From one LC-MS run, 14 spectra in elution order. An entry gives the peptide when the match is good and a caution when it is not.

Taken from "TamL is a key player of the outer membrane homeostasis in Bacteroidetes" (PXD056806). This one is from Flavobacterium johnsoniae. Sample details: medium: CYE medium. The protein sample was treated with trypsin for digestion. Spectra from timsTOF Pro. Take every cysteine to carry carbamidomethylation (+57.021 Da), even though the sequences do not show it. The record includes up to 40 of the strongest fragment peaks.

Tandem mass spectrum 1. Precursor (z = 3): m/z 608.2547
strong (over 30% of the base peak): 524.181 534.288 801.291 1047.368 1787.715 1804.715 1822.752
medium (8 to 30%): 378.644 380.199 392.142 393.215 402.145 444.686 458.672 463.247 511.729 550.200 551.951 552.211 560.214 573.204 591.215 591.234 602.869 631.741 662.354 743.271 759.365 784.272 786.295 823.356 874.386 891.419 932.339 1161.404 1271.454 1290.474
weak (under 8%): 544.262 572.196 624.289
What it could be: {"CPFHN[Deamidated]GSMDNQAASGTK": "80%"}
Ions assigned: 392.142 b(7)-H2O^2 | 463.247 y(5) | 511.729 y(10)^2 | 524.181 b(9)^2 | 534.288 y(6) | 572.196 b(10)-H2O^2 | 662.354 y(7) | 759.365 y(8)-NH3 | 784.272 b(7)-NH3 | 801.291 b(7) | 823.356 y(16)-NH3^2 | 874.386 y(9)-NH3 | 891.419 y(9) | 932.339 b(8) | 1047.368 b(9) | 1161.404 b(10) | 1271.454 b(11)-H2O | 1822.752 prec

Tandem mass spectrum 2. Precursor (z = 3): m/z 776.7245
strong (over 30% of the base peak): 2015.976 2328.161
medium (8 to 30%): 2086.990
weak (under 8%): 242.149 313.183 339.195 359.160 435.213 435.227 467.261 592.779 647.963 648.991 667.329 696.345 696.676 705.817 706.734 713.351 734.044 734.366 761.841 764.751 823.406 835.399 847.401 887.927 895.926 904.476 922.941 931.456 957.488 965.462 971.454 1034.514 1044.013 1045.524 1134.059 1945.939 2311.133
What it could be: {"AGLAAT[Dehydrated]AESYKQHNQDLINSSK": "40%"}
Ions assigned: 242.149 b(3) | 313.183 b(4) | 435.213 y(4) | 467.261 b(6) | 667.329 b(8) | 696.345 y(19)^3 | 696.676 y(19)^3 M+1 | 895.926 y(15)^2 | 904.476 y(8) | 922.941 y(16)-NH3^2 | 931.456 y(16)^2 | 1044.013 y(19)^2 | 1045.524 b(11) | 2015.976 y(18) | 2086.990 y(19) | 2328.161 prec

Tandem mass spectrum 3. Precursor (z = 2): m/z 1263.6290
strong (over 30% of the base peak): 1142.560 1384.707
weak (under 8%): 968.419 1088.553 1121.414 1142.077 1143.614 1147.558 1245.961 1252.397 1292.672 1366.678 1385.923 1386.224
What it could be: unidentified

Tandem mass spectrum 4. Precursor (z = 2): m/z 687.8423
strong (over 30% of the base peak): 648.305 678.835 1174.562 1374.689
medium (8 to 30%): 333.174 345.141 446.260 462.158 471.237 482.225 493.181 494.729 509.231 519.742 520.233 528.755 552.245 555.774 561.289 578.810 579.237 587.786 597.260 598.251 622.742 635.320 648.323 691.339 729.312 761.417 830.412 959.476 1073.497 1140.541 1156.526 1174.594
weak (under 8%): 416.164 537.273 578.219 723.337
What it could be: {"SITNQ[Ammonia-loss]SLSDLDAK": "40%", "SITN[Ammonia-loss]QSLSDLDAK": "35%"}
Localization is not certain.
Ions assigned (top candidate): 333.174 y(3) | 446.260 y(4) | 471.237 y(9)-H2O^2 | 509.231 b(5)-H2O | 528.755 y(10)-NH3^2 | 561.289 y(5) | 587.786 y(11)^2 | 597.260 b(6)-NH3 | 635.320 y(12)-H2O^2 | 648.323 y(6) | 678.835 prec-H2O^2 | 761.417 y(7) | 830.412 y(8)-H2O | 959.476 y(9) | 1073.497 y(10) | 1156.526 y(11)-H2O | 1174.562 y(11)

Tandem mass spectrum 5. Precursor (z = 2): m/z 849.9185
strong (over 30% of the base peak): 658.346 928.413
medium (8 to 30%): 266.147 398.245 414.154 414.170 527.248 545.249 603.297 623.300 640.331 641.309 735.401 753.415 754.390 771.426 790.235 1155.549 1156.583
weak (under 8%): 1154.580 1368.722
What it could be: {"NESTIIIPNDPTN[Deamidated]GGR": "75%", "NESTIIIPN[Deamidated]DPTNGGR": "15%"}
Localization is not certain.
Ions assigned (top candidate): 414.154 b(4)-H2O | 527.248 b(5)-H2O | 545.249 b(5) | 640.331 b(6)-H2O | 641.309 b(6)-NH3 | 658.346 b(6) | 753.415 b(7)-H2O | 754.390 b(7)-NH3 | 771.426 b(7) | 928.413 y(9) | 1154.580 y(11) | 1368.722 y(13)

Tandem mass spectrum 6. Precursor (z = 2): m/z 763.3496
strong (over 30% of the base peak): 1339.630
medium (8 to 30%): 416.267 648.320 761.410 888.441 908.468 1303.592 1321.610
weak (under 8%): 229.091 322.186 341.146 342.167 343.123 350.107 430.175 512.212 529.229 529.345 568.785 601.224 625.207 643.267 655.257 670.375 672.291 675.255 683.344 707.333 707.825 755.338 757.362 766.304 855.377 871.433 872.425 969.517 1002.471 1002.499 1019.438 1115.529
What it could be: unassigned

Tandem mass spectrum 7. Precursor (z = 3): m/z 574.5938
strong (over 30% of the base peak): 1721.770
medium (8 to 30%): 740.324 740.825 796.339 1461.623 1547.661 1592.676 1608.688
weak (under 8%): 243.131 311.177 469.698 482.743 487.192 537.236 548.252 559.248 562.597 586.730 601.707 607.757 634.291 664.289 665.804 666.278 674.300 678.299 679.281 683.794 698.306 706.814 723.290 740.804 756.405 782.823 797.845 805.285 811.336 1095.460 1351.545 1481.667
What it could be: no reliable match

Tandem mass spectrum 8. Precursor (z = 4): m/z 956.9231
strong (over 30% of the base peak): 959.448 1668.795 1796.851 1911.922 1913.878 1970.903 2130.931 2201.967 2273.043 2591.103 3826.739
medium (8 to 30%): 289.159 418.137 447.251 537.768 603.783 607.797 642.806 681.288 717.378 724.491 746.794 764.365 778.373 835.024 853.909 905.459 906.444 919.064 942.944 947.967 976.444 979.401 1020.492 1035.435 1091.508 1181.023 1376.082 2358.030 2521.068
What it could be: {"VVGKDEFNNACACSAACSSGAMVFGDVN[Deamidated]DKESEVAK": "75%"}
Ions assigned: 537.768 b(10)^2 | 905.459 y(8) | 979.401 y(28)^3 | 1020.492 y(9) | 1376.082 y(26)^2 | 1668.795 y(15) | 1796.851 y(17) | 1970.903 y(19) | 2130.931 y(20) | 2201.967 y(21) | 2273.043 y(22) | 2591.103 b(25)

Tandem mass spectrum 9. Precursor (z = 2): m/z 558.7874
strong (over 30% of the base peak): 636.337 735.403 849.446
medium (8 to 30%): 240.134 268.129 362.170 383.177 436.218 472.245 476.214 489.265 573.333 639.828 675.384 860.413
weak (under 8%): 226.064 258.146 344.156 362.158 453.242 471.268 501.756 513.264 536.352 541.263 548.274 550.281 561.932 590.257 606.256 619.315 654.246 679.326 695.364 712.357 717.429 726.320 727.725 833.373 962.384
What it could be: {"D[Dehydrated]GINVFDVQK": "40%"}
Ions assigned: 240.134 a(3) | 258.146 y(2)-NH3 | 268.129 b(3) | 362.170 internal VFD | 472.245 y(4)-NH3 | 476.214 internal NVFD | 489.265 y(4) | 550.281 prec-NH3^2 | 619.315 y(5)-NH3 | 636.337 y(5) | 726.320 b(7)-NH3 | 735.403 y(6) | 849.446 y(7)

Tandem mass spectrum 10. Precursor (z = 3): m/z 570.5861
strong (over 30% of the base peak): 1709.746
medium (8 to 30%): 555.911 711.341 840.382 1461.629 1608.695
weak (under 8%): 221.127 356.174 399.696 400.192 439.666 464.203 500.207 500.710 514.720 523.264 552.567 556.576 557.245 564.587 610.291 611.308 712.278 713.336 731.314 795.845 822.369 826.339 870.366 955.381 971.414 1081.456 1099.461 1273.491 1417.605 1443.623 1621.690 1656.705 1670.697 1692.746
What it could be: {"TFGINALDETSGYQR plus a calcium ion in place of two protons (+37.947 Da), site not determined": "40%"}
Ions assigned: 221.127 a(2) | 356.174 y(6)^2 | 523.264 y(4) | 564.587 prec-H2O^3 | 610.291 y(5) | 711.341 y(6) | 731.314 y(13)^2 | 795.845 y(14)-H2O^2 | 822.369 y(7)-H2O | 840.382 y(7) | 870.366 b(8) | 1443.623 y(13)-H2O | 1461.629 y(13) | 1608.695 y(14) | 1709.746 prec

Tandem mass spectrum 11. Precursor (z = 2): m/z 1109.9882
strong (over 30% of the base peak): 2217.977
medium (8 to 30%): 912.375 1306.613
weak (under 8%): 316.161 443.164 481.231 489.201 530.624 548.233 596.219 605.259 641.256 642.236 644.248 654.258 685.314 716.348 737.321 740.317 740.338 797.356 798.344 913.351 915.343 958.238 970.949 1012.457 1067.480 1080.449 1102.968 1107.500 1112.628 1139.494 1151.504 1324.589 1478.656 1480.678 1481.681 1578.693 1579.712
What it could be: {"DYSQFVGDPAAGNPNNFYGGK at M+1": "70%"}
Ions assigned: 641.256 b(5) | 740.317 b(6) | 797.356 b(7) | 912.375 b(8) | 1067.480 y(10) | 1080.449 b(10) | 1151.504 b(11) | 1306.613 y(13) | 1478.656 y(15) | 2217.977 prec

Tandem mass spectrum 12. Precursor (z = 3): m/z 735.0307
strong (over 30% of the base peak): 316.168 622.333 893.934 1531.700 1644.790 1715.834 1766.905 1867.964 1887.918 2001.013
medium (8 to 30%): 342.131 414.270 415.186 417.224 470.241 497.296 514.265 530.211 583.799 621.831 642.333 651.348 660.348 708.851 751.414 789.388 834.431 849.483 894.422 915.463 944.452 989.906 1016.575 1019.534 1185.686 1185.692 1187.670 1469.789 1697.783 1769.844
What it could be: {"AMITAALN[Deamidated]GELDNVEYVNHK": "90%"}
Theoretical neutral mass: 2202.0627 Da
Matched intensity: 59%
Bond coverage: 9 of 19
Species: Flavobacterium johnsoniae
Ions assigned: 316.168 b(3) | 415.186 internal LN[Deamidated]GE | 417.224 b(4) | 470.241 b(5)-H2O | 660.348 y(5) | 708.851 y(12)^2 | 789.388 y(6) | 893.934 y(16)^2 | 944.452 y(17)^2 | 1531.700 y(13) | 1644.790 y(14) | 1697.783 y(15)-H2O | 1715.834 y(15) | 1769.844 y(16)-NH3 | 1887.918 y(17) | 2001.013 y(18)

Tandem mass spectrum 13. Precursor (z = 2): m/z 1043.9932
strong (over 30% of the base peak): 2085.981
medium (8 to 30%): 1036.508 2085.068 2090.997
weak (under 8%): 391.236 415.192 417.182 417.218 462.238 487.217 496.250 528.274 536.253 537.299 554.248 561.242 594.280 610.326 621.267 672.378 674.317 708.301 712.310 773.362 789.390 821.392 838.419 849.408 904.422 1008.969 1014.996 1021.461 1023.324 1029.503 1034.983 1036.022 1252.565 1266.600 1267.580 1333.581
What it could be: {"FGGEVMSLTQ[Deamidated]AQNDAFGVSK": "85%"}
Theoretical neutral mass: 2085.9677 Da
Matched intensity: 17%
Bond coverage: 5 of 19
Species: Flavobacterium johnsoniae
Ions assigned: 537.299 y(5) | 621.267 b(6) | 708.301 b(7) | 821.392 b(8) | 904.422 b(9)-H2O | 1034.983 prec-H2O^2 | 1036.508 y(10) | 1266.600 y(12)

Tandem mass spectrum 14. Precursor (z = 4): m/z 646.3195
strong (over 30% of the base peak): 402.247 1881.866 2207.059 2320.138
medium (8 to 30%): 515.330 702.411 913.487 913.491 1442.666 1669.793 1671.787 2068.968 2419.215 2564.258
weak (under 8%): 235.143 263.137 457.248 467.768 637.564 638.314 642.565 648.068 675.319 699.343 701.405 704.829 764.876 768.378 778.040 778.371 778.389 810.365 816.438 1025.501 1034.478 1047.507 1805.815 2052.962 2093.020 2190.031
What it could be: none found